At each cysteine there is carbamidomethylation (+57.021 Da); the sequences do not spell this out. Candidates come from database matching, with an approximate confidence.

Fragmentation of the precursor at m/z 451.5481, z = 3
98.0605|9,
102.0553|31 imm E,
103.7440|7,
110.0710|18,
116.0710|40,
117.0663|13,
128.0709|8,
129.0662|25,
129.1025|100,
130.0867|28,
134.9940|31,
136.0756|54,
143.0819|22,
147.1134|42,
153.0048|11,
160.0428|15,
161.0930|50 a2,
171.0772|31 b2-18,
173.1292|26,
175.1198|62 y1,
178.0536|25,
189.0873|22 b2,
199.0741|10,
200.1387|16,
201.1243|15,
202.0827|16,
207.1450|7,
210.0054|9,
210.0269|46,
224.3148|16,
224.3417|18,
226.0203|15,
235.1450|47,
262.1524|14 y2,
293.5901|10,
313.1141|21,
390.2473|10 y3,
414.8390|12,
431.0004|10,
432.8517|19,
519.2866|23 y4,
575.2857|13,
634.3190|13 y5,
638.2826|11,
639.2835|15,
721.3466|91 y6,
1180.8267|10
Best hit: STESNISDEKSR [very high, 99%]
Modified residues: none; Precursor mass error: +0.7 ppm; Cleavages seen: 7 of 11; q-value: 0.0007; Protein match: Nucleoporin POM152 (POM152, P39685); Protein positions: 63-74; Organism: Saccharomyces cerevisiae; Neutral mass: 1351.622 Da; Stretches of unproven order: S1-T2, E3-I6

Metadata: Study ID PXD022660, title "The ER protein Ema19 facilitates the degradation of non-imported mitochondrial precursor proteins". Organisms in this study: Chlamydomonas reinhardtii and Saccharomyces cerevisiae. Recorded for this sample: material: cell lysate; medium: full medium with 2% glucose; extract: GFP-Trap co-immunoprecipitation, on-bead tryptic digest. Proteins were digested with trypsin. Mass spectrometer used: Q Exactive HF. Fragment peaks have been charge-reduced to 1+ wherever their charge could be determined.